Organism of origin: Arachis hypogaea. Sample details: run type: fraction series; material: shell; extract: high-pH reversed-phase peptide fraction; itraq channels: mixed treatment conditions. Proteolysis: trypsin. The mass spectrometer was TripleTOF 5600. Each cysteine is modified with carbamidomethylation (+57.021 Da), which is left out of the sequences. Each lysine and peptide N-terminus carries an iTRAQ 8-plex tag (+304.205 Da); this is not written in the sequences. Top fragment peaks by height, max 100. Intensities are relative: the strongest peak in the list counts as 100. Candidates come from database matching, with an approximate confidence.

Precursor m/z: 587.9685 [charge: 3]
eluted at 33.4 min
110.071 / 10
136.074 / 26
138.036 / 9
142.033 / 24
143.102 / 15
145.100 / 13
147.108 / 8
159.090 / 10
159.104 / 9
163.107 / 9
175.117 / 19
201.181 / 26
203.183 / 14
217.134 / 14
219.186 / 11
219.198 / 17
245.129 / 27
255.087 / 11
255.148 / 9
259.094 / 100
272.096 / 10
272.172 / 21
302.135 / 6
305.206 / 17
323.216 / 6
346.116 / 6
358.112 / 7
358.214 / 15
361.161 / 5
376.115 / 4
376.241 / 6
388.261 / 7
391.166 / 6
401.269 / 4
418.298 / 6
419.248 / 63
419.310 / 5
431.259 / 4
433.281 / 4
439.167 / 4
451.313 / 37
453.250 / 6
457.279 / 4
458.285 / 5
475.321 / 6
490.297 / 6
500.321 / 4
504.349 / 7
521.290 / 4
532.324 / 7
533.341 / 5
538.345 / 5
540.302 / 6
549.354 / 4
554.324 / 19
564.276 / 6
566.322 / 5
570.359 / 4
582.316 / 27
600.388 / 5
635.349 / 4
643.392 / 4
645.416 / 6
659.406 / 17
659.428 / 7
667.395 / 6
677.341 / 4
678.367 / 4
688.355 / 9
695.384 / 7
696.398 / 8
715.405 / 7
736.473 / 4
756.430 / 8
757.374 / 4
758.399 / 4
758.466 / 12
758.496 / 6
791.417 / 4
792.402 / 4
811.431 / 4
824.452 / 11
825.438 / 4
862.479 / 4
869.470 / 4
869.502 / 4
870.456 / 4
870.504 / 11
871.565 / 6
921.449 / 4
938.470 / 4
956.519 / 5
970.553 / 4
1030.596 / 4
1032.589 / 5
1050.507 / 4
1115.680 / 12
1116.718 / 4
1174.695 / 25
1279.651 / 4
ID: NYLEFNLYEPR - 99%
Mass error: -11.5 ppm
Matched intensity: 22%
Cleavages seen: 7 of 10
Protein match: C2 NT-type domain-containing protein (Ahy_B06g084829, A0A444YSU6)
Species: Arachis hypogaea
Order not shown by the fragments: L3-E4, N6-L7, Y8-E9
Peak identities:
136.074: imm(Y)
175.117: y1
255.148: y2-NH3
272.172: y2
419.248: b1
554.324: a2
564.276: y4
582.316: b2
667.395: a3
678.367: b3-NH3
791.417: y6
824.452: b4
921.449: y7-NH3
938.470: y7
1050.507: y8-NH3